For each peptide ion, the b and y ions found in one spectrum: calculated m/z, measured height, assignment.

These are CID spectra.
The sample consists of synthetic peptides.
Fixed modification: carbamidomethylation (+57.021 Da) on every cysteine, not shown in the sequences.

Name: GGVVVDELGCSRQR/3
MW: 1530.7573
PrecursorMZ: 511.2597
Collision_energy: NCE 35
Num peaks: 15
214.12 20 b3
313.19 22 b4
353.67 6 y5²⁺
382.19 11 y6²⁺
412.26 14 b5
438.73 4 y7²⁺
503.25 7 y8²⁺
527.28 1 b6
560.76 69 y9²⁺
610.30 100 y10²⁺
656.33 1 b7
659.83 96 y11²⁺
709.36 6 y12²⁺
769.41 4 b8
826.43 1 b9

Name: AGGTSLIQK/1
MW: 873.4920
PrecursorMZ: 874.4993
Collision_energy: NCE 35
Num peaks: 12
275.17 23 y2
287.14 11 b4
374.17 5 b5
388.26 95 y3
487.25 75 b6
501.34 48 y4
588.37 45 y5
600.34 100 b7
689.42 23 y6
728.39 80 b8
746.44 89 y7
803.46 14 y8

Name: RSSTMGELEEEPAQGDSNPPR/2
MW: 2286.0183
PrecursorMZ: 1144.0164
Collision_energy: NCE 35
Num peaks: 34
369.22 9 y3
432.22 1 b4
483.27 3 y4
563.26 3 b5
570.30 100 y5
620.28 2 b6
685.33 3 y6
742.35 4 y7
749.32 20 b7
801.86 1 b15²⁺
834.38 2 y15²⁺
862.41 5 b8
870.41 3 y8
941.44 3 y9
978.93 1 y18²⁺
991.45 29 b9
1022.45 3 y19²⁺
1038.50 90 y10
1120.49 40 b10
1167.54 19 y11
1249.54 59 b11
1296.58 22 y12
1346.59 2 b12
1417.63 4 b13
1425.62 5 y13
1538.71 18 y14
1545.68 5 b14
1602.71 2 b15
1667.75 1 y15
1717.73 81 b16
1724.77 4 y16
1804.77 2 b17
1855.81 2 y17
1918.81 15 b18

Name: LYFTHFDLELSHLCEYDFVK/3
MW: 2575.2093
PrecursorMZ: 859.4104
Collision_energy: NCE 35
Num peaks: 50
277.15 8 b2
331.67 3 b5²⁺
336.17 2 y5²⁺
393.25 23 y3
400.69 8 y6²⁺
405.20 2 b6²⁺
424.22 7 b3
462.72 7 b7²⁺
480.71 3 y7²⁺
508.28 10 y4
519.26 5 b8²⁺
525.27 10 b4
537.25 8 y8²⁺
583.78 10 b9²⁺
605.78 18 y9²⁺
640.32 5 b10²⁺
649.30 16 y10²⁺
662.33 23 b5
671.34 26 y5
683.84 7 b11²⁺
705.84 26 y11²⁺
752.37 44 b12²⁺
770.36 23 y12²⁺
800.38 21 y6
809.40 38 b6
826.90 36 y13²⁺
884.42 39 y14²⁺
888.92 23 b14²⁺
924.43 20 b7
953.45 20 b15²⁺
957.95 95 y15²⁺
960.41 61 y7
1026.48 84 y16²⁺
1034.98 13 b16²⁺
1037.51 16 b8
1073.50 43 y8
1077.00 66 y17²⁺
1092.49 69 b17²⁺
1150.54 100 y18²⁺
1166.03 20 b18²⁺
1166.55 59 b9
1210.56 21 y9
1215.56 39 b19²⁺
1232.07 5 y19²⁺
1279.64 13 b10
1297.59 15 y10
1366.67 8 b11
1410.67 7 y11
1652.80 3 y13
1767.83 3 y14

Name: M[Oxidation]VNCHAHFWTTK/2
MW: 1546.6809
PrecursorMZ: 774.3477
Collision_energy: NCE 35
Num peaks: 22
248.16 10 y2
349.21 40 y3
507.21 10 b8²⁺
514.26 20 y8²⁺
535.29 70 y4
594.27 20 y9²⁺
600.25 30 b9²⁺
650.77 80 b10²⁺
658.24 30 b5
682.36 80 y5
700.83 20 y11²⁺
701.29 50 b11²⁺
729.28 100 b6
819.41 60 y6
866.34 60 b7
890.45 60 y7
1013.41 60 b8
1027.51 40 y8
1187.54 20 y9
1199.49 50 b9
1300.54 20 b10
1301.58 30 y10

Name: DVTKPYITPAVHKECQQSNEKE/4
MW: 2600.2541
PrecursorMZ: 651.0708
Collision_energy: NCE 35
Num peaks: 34
215.10 2 b2
276.16 1 y2
459.75 4 b8²⁺
472.88 2 y11³⁺
505.90 3 y12³⁺
519.24 2 y4
529.58 2 y13³⁺
543.80 2 b10²⁺
561.93 82 y14³⁺
593.33 2 b11²⁺
595.61 9 y15³⁺
606.27 4 y5
623.32 2 b16³⁺
633.31 4 y16³⁺
640.28 13 y10²⁺
687.66 1 y17³⁺
704.36 13 b6
708.81 14 y11²⁺
720.01 9 y18³⁺
725.91 1 b13²⁺
734.33 1 y6
758.35 13 y12²⁺
762.71 2 y19³⁺
776.04 7 b20³⁺
790.43 5 b14²⁺
793.86 9 y13²⁺
796.39 17 y20³⁺
817.45 15 b7
818.74 13 b21³⁺
842.39 100 y14²⁺
892.92 11 y15²⁺
918.49 16 b8
949.46 2 y16²⁺
1079.52 7 y18²⁺

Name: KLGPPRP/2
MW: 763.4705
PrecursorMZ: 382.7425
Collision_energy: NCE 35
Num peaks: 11
198.63 1 b4²⁺
233.64 3 y4²⁺
242.19 9 b2
272.17 1 y2
299.21 3 b3
318.70 2 y6²⁺
325.21 9 b6²⁺
369.22 7 y3
466.28 13 y4
523.30 100 y5
636.38 66 y6

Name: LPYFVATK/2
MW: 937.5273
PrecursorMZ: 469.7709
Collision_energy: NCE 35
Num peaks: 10
211.14 6 b2
283.17 2 y5²⁺
319.20 2 y3
364.70 7 y6²⁺
374.21 2 b3
413.23 100 y7²⁺
418.27 5 y4
565.33 7 y5
728.40 23 y6
825.45 12 y7

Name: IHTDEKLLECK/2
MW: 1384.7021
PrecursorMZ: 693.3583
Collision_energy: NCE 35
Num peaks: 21
251.15 43 b2
307.14 22 y2
352.20 6 b3
419.23 2 b7²⁺
436.19 6 y3
467.22 10 b4
549.27 12 y4
568.29 9 y9²⁺
596.27 9 b5
620.31 14 b10²⁺
636.82 70 y10²⁺
662.35 49 y5
724.36 6 b6
790.45 12 y6
837.45 7 b7
919.49 23 y7
950.53 14 b8
1034.52 27 y8
1079.57 31 b9
1135.57 100 y9
1239.60 5 b10

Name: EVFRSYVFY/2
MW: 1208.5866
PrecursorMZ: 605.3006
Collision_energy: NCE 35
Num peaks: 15
182.08 16 y1
229.12 2 b2
329.15 92 y2
428.22 8 y3
441.23 6 b7²⁺
514.76 57 b8²⁺
532.29 4 b4
591.28 2 y4
619.32 2 b5
678.31 2 y5
782.38 16 b6
834.41 2 y6
881.45 100 b7
981.48 10 y7
1028.52 55 b8

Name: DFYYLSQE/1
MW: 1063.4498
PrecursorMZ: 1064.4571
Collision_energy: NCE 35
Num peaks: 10
363.15 3 y3
426.17 15 b3
476.24 11 y4
589.23 32 b4
639.30 21 y5
702.31 100 b5
789.35 60 b6
802.36 17 y6
917.40 61 b7
949.43 2 y7

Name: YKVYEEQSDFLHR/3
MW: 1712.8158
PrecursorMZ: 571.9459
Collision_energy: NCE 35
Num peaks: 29
175.12 5 y1
277.65 4 b4²⁺
286.67 4 y4²⁺
292.17 16 b2
312.18 9 y2
344.18 4 y5²⁺
387.70 5 y6²⁺
391.23 11 b3
406.69 5 b6²⁺
425.26 18 y3
451.73 5 y7²⁺
470.72 5 b7²⁺
514.24 7 b8²⁺
516.25 9 y8²⁺
554.30 100 b4
580.77 4 y9²⁺
645.29 4 b10²⁺
662.30 35 y10²⁺
683.34 7 b5
687.36 7 y5
701.83 4 b11²⁺
711.84 84 y11²⁺
770.36 4 b12²⁺
774.39 11 y6
775.88 9 y12²⁺
812.38 5 b6
902.45 4 y7
940.44 4 b7
1142.50 2 b9

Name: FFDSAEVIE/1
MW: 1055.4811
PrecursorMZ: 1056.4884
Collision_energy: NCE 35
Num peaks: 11
360.21 1 y3
410.17 2 b3
489.26 3 y4
497.20 2 b4
560.29 2 y5
568.24 1 b5
647.32 7 y6
697.28 14 b6
762.35 11 y7
796.35 73 b7
909.42 100 y8

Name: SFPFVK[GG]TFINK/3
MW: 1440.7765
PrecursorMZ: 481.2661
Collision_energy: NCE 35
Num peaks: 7
235.11 9 b2
374.24 2 y3
432.75 3 y6²⁺
521.31 1 y4
578.30 1 b5
604.35 100 y9²⁺
622.36 1 y5